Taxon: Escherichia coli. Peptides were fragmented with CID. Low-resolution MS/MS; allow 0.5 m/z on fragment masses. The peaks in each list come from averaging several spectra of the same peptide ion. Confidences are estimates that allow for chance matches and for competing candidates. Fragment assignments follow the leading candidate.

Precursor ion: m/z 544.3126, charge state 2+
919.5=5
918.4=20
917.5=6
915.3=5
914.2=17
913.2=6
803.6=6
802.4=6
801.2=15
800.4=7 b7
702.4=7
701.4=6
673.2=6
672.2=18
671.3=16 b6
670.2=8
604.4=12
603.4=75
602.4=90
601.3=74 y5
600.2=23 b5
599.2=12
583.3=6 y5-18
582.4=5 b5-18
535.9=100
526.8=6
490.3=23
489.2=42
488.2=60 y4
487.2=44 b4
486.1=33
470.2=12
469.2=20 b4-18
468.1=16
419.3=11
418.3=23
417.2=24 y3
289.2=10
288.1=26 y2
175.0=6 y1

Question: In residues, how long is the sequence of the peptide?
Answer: Residues: 9.

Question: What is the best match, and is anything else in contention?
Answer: [Acetyl]-MLTVIAEIR (99%)

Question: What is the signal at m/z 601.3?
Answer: m/z 601.3 corresponds to y5, i.e. the last 5 residues (IAEIR), charge 1+.

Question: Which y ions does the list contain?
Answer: y1, y2, y3, y4 and y5.

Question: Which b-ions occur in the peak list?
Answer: b4, b5, b6 and b7.

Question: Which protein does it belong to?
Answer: Probable quinol monooxygenase YgiN (ygiN, P0ADU2), residues 1 to 9.